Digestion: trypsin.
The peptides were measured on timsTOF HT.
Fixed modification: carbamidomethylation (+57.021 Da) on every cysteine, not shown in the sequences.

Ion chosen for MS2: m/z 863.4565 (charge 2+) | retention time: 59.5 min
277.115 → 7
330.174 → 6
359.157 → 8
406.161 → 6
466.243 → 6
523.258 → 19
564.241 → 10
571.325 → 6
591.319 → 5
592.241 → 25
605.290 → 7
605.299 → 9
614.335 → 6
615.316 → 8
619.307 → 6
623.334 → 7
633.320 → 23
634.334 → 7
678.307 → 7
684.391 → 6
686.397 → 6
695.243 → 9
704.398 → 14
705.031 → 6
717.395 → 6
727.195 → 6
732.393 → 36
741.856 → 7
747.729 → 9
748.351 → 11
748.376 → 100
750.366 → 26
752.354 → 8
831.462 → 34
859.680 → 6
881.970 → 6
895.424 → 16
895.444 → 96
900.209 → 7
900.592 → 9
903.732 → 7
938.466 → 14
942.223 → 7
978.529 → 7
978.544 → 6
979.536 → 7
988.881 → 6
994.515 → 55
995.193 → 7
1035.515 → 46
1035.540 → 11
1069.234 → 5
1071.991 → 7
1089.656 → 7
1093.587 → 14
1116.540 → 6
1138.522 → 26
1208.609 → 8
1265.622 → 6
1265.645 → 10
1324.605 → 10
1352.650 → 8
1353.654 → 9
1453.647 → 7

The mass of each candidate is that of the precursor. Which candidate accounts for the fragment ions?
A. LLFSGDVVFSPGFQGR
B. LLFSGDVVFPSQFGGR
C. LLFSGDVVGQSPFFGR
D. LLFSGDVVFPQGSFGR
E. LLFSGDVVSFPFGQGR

The peptide is LLFSGDVVFPQGSFGR (D).

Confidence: firm
Fragment annotation: y7 at 748.376, y8 at 895.444, y9 at 994.515, b7 at 732.393, b8 at 831.462, y14²⁺ at 750.366, b6 at 633.320, y5 at 523.258, y10 at 1093.587, a7 at 704.398, y13+i at 1353.654, int(SGDV) at 359.157, y13 at 1352.650, y11 at 1208.609, b6-H2O at 615.316, b9+i at 979.536, b9 at 978.529, y14-NH3²⁺ at 741.856, y4 at 466.243, y12 at 1265.622